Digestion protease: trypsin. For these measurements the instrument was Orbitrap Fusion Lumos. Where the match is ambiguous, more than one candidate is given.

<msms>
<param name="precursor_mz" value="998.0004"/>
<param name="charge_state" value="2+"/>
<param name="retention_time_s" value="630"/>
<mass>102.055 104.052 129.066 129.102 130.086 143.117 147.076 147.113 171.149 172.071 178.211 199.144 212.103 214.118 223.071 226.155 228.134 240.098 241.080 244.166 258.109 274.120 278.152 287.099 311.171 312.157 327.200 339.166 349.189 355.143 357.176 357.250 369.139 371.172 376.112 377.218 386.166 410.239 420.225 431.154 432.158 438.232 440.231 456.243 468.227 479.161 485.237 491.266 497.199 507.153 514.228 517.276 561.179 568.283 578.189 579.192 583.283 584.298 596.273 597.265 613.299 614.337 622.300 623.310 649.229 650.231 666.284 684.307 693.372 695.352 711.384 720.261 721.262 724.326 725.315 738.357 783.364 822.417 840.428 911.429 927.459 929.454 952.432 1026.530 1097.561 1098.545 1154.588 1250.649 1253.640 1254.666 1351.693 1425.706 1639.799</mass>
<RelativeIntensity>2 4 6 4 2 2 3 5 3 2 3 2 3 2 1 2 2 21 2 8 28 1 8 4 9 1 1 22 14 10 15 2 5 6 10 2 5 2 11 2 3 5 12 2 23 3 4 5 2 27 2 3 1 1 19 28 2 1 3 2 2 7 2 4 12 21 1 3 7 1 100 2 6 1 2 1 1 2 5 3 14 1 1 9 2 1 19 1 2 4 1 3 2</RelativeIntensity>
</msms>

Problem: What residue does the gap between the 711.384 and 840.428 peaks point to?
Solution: Taking the difference yields 129.044, in agreement with glutamate (E), residue mass 129.043.

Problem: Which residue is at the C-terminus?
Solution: That is lysine (K).

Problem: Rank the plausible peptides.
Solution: EQVVNGDVGAVSEPPC(+57.02)LPK, very high, 99%

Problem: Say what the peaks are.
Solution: 711.384 y6, 258.109 b2, 468.227 int PPC(+57.02)L, 339.166 b3-18, 240.098 b2-18, 1154.588 y11, 357.176 b3, 927.459 y8, 355.143 int PPC(+57.02), 1026.530 y9, 244.166 y2, 614.337 y5, 129.066 int GA, 371.172 int PC(+57.02)L, 438.232 b4-18, 147.113 y1, 840.428 y7, 386.166 int VNGD, 287.099 int NGD, 129.102 y1-18, 1425.706 y14, 517.276 y4, 171.149 int VV-28, 228.134 int QV, 822.417 y7-18, 241.080 b2-17, 456.243 b4, 1097.561 y10, 226.155 y2-18, 725.315 b7-17, 199.144 int VV, 172.071 int NG, 357.250 y3, 214.118 int VN, 102.055 a1, 130.086 y1-17, 327.200 int QVV, 274.120 int C(+57.02)L, 724.326 b7-18, 952.432 b10-17

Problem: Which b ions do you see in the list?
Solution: b2, b3 and b4.

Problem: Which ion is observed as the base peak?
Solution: At m/z 711.384: y6, corresponding to the last 6 residues (PPCLPK), charge 1+.

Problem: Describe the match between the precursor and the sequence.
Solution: We calculate m/z 997.9962, so the error is +4.2 ppm.

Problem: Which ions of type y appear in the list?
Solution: y1, y2, y3, y4, y5, y6, y7, y8, y9, y10, y11 and y14.